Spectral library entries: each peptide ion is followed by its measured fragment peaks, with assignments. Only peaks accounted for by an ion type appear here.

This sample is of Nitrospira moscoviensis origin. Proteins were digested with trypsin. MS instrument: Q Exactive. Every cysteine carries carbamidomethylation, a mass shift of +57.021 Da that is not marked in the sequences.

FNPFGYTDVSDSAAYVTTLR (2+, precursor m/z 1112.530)
175.1182 466 y1
212.1019 117 int NP
217.1321 603 int PF-CO
245.0906 105 b2-NH3
245.1272 281 int PF
262.1172 520 b2
302.1493 431 int PFG
359.1687 128 b3
389.2462 112 y3
465.2086 179 int PFGY
490.2979 225 y4
546.2368 153 b5-NH3
589.3668 158 y5
681.2873 300 int PFGYTD
752.4324 184 y6
823.4673 155 y7
981.5292 503 y9
1096.5608 173 y10
1183.5872 999 y11
1282.6549 413 y12
1397.6947 501 y13
1498.7296 732 y14
1661.7776 190 y15
1700.8157 114 y16-H2O
1718.8245 479 y16
Assignment confidence: 99%

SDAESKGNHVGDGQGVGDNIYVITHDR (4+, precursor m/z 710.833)
201.0862 84 int AE
203.0654 250 b2
216.1322 56 int SK
230.0759 45 int DN
235.1428 125 int YV-CO
239.1130 51 int TH
243.1079 32 int GQG
263.1383 65 int YV
264.6281 48 y4 2+
274.1021 197 b3
287.0968 118 int GDN
290.1454 102 y2
321.1708 80 y5 2+
329.1451 37 b7-H2O 2+
354.1393 31 int THD
358.1340 31 int GDGQ
370.7047 55 y6 2+
375.1500 32 a4
385.1344 36 b4-H2O
386.1659 33 b8-H2O 2+
400.1817 37 int GDNI
403.1444 92 b4
410.1758 53 y3-NH3
427.2032 208 y3
452.2382 69 y7 2+
463.6997 134 b9 2+
490.1767 48 b5
511.2216 60 y4-NH3
513.2349 46 b10 2+
528.2504 695 y4
599.2567 64 b12 2+
624.3130 60 y5-NH3
627.7722 30 b13 2+
628.2717 37 b13 2+ 13C
641.3340 905 y5
691.7990 94 b14 2+
720.3077 267 b15 2+
723.3767 43 y6-NH3
740.4019 845 y6
760.8400 35 b16-H2O 2+
761.3290 53 b16-NH3 2+
769.8417 166 b16 2+
789.3373 90 b8
798.3492 56 b17 2+
846.8595 33 b18-H2O 2+
847.3622 56 b18-NH3 2+
855.8644 237 b18 2+
885.4446 34 y7-H2O
886.4475 60 y7-NH3
898.4016 37 a9
903.4634 999 y7
912.8857 356 b19 2+
926.3908 132 b9
960.4244 34 b20-H2O 2+
960.9071 51 b20-NH3 2+
969.4258 123 b20 2+
1016.5482 77 y8
1025.4565 96 b10
1130.5940 48 y9
1197.5034 58 b12
1302.6327 115 y11
1382.5909 36 b14
Assignment confidence: 99%

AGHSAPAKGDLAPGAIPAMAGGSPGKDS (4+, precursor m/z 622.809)
175.0874 84 y3 2+
226.1179 443 int APG
240.1329 104 int APA
252.1250 98 y5 2+
266.1225 239 b3
283.1746 598 int PGK
300.1369 171 int PAM
339.2002 168 int LAPG
349.1717 164 y3
353.1531 135 b4
371.1730 80 int PAMA
380.1922 177 b9-H2O 2+
396.2000 95 a5
398.2022 178 int PGKD
406.1825 298 b5-H2O
424.1913 370 b5
485.2298 228 y5-H2O
503.2433 999 y5
538.7734 97 b12 2+
572.2589 89 y6-H2O
587.3092 181 b13 2+
590.2769 169 y6
592.2853 104 b7
615.8131 324 b14 2+
642.3279 163 b15-H2O 2+
647.2972 91 y7
651.3317 863 b15 2+
704.3159 493 y8
707.8719 405 b16 2+
747.3981 175 b17-H2O 2+
757.3446 99 y9-H2O
775.3464 264 y9
791.9169 80 b18 2+
888.3924 91 y10-H2O
906.3956 127 y10
1074.4834 166 y12
1076.5344 345 b12
1301.6478 113 b15
Assignment confidence: 99%

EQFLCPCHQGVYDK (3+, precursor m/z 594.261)
129.1019 826 y1-H2O
130.0853 380 y1-NH3
133.0430 557 C(cam) immonium
136.0752 727 Y immonium
147.1121 633 y1
240.0966 999 b2-H2O
241.0800 159 b2-NH3
258.1104 161 b2
262.1386 325 y2
387.1642 368 b3-H2O
395.1520 86 int PCH
425.2022 301 y3
552.2469 485 y9 2+
580.2257 92 int PCHQG
581.2916 191 y5
623.7511 277 y10-NH3 2+
632.2661 266 y10 2+
679.2925 194 int PCHQGV
692.3232 97 y6-NH3
846.4011 253 y7
1103.4919 379 y9
Assignment confidence: 99%